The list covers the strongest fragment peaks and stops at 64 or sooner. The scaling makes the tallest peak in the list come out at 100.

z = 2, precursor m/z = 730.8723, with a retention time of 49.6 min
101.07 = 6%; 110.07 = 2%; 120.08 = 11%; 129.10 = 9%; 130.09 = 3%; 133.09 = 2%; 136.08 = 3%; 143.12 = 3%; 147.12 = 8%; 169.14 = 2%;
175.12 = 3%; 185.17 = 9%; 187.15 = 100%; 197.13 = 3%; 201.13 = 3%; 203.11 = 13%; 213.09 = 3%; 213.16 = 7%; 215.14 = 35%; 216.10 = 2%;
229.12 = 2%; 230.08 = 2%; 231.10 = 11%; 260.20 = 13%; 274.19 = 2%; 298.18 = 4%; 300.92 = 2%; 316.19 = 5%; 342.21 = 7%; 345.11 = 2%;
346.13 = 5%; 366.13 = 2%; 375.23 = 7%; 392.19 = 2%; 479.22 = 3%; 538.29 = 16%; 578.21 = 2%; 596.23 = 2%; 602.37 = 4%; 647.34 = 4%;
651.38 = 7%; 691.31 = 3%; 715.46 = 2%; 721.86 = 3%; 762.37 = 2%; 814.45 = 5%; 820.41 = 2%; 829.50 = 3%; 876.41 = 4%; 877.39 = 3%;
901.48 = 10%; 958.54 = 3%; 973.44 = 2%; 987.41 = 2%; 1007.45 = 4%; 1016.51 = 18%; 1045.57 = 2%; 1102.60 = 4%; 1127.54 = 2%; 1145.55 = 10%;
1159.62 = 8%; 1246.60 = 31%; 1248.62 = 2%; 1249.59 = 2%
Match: TLTEDSYIYDLK - 0.99
Mods: none
Calculated mass: 1459.7082 Da
Mass error: +14.9 ppm
Cleavages seen: 10 of 11
Species: Brochothrix thermosphacta
Precursor neutral mass: 1459.730 Da
Order not shown by the fragments: T1-L2
Peak identities: 147.12 -> y1; 260.20 -> y2; 375.23 -> y3; 538.29 -> y4; 651.38 -> y5; 814.45 -> y6; 901.48 -> y7; 1016.51 -> y8; 1145.55 -> y9; 1246.60 -> y10; 215.14 -> b2; 316.19 -> b3; 129.10 -> y1-H2O; 130.09 -> y1-NH3; 1127.54 -> y9-H2O; 197.13 -> b2-H2O; 298.18 -> b3-H2O; 187.15 -> a2; 721.86 -> parent-H2O^2; 201.13 -> internal DL-CO; 203.11 -> internal TE-CO; 213.09 -> internal TE-H2O; 229.12 -> internal DL; 231.10 -> internal TE; 346.13 -> internal TED; 366.13 -> internal DSY; 392.19 -> internal IYD; 479.22 -> internal DSYI; 136.08 -> Y immonium

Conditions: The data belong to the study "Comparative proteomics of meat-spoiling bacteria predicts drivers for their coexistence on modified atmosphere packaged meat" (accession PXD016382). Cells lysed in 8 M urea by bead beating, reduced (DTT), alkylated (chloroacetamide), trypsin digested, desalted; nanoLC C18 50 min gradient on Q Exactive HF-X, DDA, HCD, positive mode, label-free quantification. Sample details: material: bacterial cells; medium: meat simulation medium; time: exponential growth phase. Enzyme: trypsin. These are HCD spectra acquired on Q Exactive HF-X.